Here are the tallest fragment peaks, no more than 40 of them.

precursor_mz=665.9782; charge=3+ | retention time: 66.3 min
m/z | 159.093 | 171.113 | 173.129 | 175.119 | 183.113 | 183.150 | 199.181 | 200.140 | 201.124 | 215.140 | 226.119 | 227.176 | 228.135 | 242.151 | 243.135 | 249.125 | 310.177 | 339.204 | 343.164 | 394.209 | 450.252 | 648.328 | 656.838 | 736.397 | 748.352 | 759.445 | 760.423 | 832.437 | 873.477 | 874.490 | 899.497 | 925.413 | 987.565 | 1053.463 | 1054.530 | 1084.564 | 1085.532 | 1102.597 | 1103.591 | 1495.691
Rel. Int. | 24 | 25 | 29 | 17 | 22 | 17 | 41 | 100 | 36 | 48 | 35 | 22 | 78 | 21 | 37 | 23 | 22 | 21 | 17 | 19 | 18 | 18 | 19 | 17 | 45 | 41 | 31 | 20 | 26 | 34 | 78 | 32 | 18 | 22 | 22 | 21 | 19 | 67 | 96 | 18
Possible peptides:
1. LGQSDPTMLQHDFDTYK 90%
Calculated mass: 1994.9044 Da
Mass error: +4.2 ppm
Matched intensity: 12%
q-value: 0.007
Precursor neutral mass: 1994.913 Da
Stretches of unproven order: L1-G2, Q3-D5, P6-L9, H11-T15, Y16-K17
Assignments: 171.11 [b2]; 310.18 [y2]; 748.35 [y12++]; 925.41 [y7]; 1053.46 [y8]; 1495.69 [y12]

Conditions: Proteolysis: trypsin. Run on Orbitrap Fusion Lumos.